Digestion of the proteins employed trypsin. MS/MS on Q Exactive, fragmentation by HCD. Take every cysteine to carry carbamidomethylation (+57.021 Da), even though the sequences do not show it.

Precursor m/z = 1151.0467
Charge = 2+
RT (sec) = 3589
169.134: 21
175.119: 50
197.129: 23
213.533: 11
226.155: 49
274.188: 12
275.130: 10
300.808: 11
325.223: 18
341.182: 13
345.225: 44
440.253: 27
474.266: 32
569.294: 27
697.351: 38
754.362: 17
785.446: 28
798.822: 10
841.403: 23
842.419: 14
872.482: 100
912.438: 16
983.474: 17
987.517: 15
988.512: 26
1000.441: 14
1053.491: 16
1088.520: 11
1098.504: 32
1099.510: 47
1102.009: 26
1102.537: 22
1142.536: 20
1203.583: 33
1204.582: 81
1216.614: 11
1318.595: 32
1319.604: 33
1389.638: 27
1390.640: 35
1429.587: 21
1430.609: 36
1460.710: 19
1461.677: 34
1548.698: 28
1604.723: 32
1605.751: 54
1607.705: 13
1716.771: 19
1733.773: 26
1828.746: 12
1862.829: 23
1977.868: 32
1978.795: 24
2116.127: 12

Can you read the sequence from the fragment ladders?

The precursor ion at m/z 1151.0467 carries charge 2+, so its neutral mass is 2300.079 Da.

y series, reading in from the C-terminus, initial value water plus a proton (19.018):
y1 175.119: +156.101 = R
y2 274.188: +99.069 = V
y3 345.225: +71.037 = A
y4 474.266: +129.041 = E
y(n) 785.446: +311.180 = a stretch of undetermined residues
y(n) 872.482: +87.036 = S
y(n) 987.517: +115.035 = D
y(n) 1203.583: +216.066 = tentatively D + T, or E + S, order unknown
y(n) 1318.595: +115.012 = D
y(n) 1389.638: +71.043 = A
y(n) 1604.723: +215.085 = tentatively N + T, or Q + S, order unknown
Delta (MH+ - last y): 696.36 = a stretch of undetermined residues

The b ions, taken from the N-terminus, build up from a proton (1.007):
b2 197.129: +196.122 = tentatively P + V, order unknown
b3 325.223: +128.094 = K
b4 440.253: +115.030 = D
b5 569.294: +129.041 = E
b6 697.351: +128.057 = Q
b7 754.362: +57.011 = G
b8 841.403: +87.041 = S
b9 912.438: +71.035 = A
b10 983.474: +71.036 = A
b11 1098.504: +115.030 = D
b(n) 1429.587: +331.083 = a stretch of undetermined residues

Combined: [196.122 Da]KDEQGSAAD[216.066 Da]DS[311.180 Da]EAVR. These steps give only the mass of each gap.

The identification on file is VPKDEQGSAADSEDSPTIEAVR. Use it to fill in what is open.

The gap of 196.122 is VP, calculated 196.121.
The gap of 216.066 is SE, calculated 216.075.
The gap of 311.180 is PTI, calculated 311.185.
Its calculated mass is 2300.077 Da, and the precursor gives 2300.079.

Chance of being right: 99%
Annotation: y1 at 175.119, y2 at 274.188, y3 at 345.225, y4 at 474.266, y7 at 785.446, y8 at 872.482, y9 at 987.517, y11 at 1203.583, y12 at 1318.595, y13 at 1389.638, y14 at 1460.710, y16 at 1604.723, b2 at 197.129, b3 at 325.223, b4 at 440.253, b5 at 569.294, b6 at 697.351, b7 at 754.362, b8 at 841.403, b9 at 912.438, b10 at 983.474, b11 at 1098.504, b14 at 1429.587, y10-NH3 at 1099.510, b16-NH3^2 at 798.822, a2 at 169.134, parent-NH3^2 at 1142.536, int. PK at 226.155, int. PKD at 341.182, y12 13C at 1319.604, y13 13C at 1390.640